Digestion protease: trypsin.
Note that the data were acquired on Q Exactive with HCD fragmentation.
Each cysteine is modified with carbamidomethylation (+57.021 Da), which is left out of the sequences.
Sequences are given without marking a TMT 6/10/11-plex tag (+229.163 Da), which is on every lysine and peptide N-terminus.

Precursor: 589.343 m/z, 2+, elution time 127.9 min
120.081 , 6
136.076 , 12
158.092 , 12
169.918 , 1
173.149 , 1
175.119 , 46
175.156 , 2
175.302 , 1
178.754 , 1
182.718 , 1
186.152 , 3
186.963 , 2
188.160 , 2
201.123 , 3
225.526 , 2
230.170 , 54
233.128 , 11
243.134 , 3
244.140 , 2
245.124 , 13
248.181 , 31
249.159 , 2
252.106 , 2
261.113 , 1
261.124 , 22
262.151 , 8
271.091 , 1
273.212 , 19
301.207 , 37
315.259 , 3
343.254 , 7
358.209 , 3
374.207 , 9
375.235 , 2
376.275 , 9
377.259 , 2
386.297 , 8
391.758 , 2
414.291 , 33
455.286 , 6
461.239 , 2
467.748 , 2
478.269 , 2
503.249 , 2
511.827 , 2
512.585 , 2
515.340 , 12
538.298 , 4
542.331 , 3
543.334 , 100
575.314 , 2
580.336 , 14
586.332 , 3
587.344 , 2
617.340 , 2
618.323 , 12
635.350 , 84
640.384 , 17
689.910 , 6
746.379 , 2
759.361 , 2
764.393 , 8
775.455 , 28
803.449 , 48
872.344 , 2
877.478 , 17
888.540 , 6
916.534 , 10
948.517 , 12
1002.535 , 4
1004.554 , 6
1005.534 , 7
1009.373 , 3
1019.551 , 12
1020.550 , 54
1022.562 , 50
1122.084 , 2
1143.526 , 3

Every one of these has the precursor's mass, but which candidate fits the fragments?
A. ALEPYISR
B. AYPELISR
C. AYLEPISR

A; ALEPYISR.

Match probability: 0.99
Explained peaks: imm(Y) at 136.076 | y1-17 at 158.092 | y1 at 175.119 | int IS at 201.123 | cleaved tag at 230.170 | int PY-28 at 233.128 | int LE at 243.134 | y2-18 at 244.140 | y2-17 at 245.124 | int PY at 261.124 | y2 at 262.151 | a1 at 273.212 | b1 at 301.207 | y3-17 at 358.209 | int PYI at 374.207 | y3 at 375.235 | a2 at 386.297 | b2 at 414.291 | int PYIS at 461.239 | int LEPY at 503.249 | a3 at 515.340 | y4 at 538.298 | b3 at 543.334 | parent-18^2+ at 580.336 | y5-18 at 617.340 | y5-17 at 618.323 | y5 at 635.350 | b4 at 640.384 | y6-18 at 746.379 | y6 at 764.393 | a5 at 775.455 | b5 at 803.449 | y7 at 877.478 | a6 at 888.540 | b6 at 916.534